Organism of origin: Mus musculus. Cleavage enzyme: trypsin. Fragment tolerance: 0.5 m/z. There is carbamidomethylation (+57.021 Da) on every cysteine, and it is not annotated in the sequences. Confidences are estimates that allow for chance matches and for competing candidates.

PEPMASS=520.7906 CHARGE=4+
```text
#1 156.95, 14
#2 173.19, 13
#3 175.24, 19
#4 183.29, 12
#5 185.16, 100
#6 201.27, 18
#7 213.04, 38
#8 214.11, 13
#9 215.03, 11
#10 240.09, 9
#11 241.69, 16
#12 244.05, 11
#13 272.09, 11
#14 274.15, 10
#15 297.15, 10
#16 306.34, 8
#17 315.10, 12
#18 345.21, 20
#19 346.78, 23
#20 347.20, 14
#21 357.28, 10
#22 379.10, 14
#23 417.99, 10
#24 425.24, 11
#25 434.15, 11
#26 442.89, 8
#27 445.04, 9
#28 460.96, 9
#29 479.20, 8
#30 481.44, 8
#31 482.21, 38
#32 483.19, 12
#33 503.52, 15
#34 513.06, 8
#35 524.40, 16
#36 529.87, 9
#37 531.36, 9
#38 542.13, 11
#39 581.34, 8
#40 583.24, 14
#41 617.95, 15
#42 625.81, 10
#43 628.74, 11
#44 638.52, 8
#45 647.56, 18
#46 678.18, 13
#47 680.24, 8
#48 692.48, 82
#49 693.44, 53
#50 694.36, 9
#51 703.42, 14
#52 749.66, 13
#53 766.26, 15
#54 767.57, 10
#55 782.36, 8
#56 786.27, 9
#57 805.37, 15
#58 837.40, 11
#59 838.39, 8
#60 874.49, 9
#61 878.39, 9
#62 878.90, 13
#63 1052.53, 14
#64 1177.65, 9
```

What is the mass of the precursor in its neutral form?
Subtract 1.00728 from the m/z and multiply the result by 4: 2079.133 Da.

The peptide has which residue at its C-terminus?
Arginine, written R.

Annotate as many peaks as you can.
173.19	y3²⁺
175.24	y1
185.16	a2
213.04	b2
241.69	y4²⁺
345.21	y3
346.78	y6²⁺
482.21	y4
483.19	y4 iso1
583.24	y10²⁺
638.52	b11²⁺ or y11-H2O²⁺
647.56	y11²⁺
692.48	y6
805.37	y7
874.49	y8-H2O
878.39	y15²⁺
1052.53	y9

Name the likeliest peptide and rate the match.
- IVLSNMEKLCSIPIHGIR (confidence 99%)

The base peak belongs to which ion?
Identity of m/z 185.16: a2 - the first 2 residues (IV), charge 1+, minus CO.

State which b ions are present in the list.
b2.

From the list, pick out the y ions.
y1, y3, y4, y6, y7, y9, y10, y11 and y15.

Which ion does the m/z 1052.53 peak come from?
For m/z 1052.53, the assignment is y9: the last 9 residues (CSIPIHGIR), charge 1+.